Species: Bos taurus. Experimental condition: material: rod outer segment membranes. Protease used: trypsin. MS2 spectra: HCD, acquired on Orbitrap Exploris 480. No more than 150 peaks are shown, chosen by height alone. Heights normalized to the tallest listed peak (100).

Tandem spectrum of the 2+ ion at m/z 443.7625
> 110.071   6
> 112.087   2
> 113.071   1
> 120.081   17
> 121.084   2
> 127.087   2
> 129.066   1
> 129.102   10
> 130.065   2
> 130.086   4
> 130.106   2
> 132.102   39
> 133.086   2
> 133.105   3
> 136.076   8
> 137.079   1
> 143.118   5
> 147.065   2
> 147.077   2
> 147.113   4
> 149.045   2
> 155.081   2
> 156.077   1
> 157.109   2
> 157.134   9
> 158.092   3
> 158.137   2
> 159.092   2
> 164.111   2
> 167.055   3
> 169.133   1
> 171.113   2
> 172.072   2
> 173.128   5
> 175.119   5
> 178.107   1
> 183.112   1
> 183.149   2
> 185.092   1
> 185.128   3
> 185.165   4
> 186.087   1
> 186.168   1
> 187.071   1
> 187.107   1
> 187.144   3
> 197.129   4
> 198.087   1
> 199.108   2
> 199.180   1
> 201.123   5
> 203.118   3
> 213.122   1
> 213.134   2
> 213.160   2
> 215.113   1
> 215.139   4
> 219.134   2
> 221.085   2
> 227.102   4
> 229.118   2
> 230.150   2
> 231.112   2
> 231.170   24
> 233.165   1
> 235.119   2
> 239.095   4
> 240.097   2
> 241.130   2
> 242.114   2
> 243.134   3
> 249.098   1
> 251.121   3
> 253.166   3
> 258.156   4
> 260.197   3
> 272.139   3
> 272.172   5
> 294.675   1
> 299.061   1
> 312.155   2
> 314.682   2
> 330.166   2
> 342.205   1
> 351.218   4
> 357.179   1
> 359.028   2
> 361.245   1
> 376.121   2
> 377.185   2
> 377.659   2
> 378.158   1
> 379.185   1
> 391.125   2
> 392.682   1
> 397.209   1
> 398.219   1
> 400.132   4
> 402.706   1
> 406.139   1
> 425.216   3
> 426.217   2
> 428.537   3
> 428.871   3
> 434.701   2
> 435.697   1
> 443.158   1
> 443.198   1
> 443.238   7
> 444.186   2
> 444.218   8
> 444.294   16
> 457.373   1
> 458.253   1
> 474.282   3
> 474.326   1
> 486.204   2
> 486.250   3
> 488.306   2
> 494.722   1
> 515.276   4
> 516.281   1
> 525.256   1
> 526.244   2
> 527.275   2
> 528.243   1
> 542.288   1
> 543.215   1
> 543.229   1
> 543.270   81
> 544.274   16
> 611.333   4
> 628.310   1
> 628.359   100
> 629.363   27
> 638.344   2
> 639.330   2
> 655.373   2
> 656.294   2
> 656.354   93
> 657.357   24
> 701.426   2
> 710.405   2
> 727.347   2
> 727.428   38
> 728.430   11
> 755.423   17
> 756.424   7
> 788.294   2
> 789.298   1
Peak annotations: 132.102: y1, 231.170: y2, 258.156: b2, 486.250: b4, 543.270: b5, 272.139: b5++, 656.354: b6, 755.423: b7, 213.160: y2-H2O, 241.130: b2-NH3, 525.256: b5-H2O, 526.244: b5-NH3, 638.344: b6-H2O, 639.330: b6-NH3, 458.253: a4, 515.276: a5, 628.359: a6, 727.428: a7, 143.118: internal GI-CO, 171.113: internal GI, 199.108: internal TP, 112.087: immonium R-NH3, 133.105: y1 isotope, 516.281: a5 isotope, 544.274: b5 isotope, 629.363: a6 isotope, 657.357: b6 isotope, 728.430: a7 isotope, 756.424: b7 isotope
Proposed peptide: RTPMGIVL
Confidence: highly likely, 95%
Mods: none
Elemental formula: C39H71N11O10S
Backbone bonds with an ion: 5 of 7
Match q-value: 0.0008
Protein: PRA1 family protein 3 (ARL6IP5, Q5E9M1)
Protein's organism: Bos taurus
Specificity: one end was not made by the enzyme
Order not fixed by the main ion series: R1-T2, P3-M4